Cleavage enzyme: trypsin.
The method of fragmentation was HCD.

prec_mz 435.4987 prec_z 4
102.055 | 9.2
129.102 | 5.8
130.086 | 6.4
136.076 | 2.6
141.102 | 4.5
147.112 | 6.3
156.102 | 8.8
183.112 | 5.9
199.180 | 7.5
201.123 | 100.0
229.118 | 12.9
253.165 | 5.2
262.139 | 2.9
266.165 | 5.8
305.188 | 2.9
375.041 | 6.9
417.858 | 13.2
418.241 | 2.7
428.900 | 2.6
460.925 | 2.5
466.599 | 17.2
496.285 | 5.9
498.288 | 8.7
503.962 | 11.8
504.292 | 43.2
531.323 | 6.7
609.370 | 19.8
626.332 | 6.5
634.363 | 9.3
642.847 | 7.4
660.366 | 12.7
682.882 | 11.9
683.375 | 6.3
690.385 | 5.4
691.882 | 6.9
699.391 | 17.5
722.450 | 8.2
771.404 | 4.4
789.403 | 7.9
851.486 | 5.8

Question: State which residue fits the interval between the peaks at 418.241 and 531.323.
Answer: A difference of 113.082 is observed; it matches leucine or isoleucine (L/I), residue mass 113.084.

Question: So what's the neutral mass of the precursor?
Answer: M = (m/z − 1.00728) × 4 = 1737.966 Da.

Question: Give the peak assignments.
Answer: {"y(1)": 147.112, "y(2)": 262.139, "y(3)": 418.241, "y(4)": 531.323, "y(4)^2": 266.165, "y(5)": 660.366, "y(6)": 789.403, "y(10)^2": 642.847, "y(10)^3": 428.900, "y(11)^2": 699.391, "y(11)^3": 466.599, "y(12)^3": 504.292, "b(2)": 229.118, "y(1)-H2O": 129.102, "y(1)-NH3": 130.086, "y(6)-H2O": 771.404, "y(11)-H2O^2": 690.385, "a(2)": 201.123, "internal LRPE": 496.285, "E immonium": 102.055}

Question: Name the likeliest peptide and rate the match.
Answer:
#1 DILLRPELEELRN[Deamidated]K - 0.99

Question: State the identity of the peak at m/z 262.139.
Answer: The peak at m/z 262.139 is the ion y(2), which here means the last 2 residues (NK), charge 1+.

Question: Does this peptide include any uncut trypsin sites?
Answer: n = 1; after R12.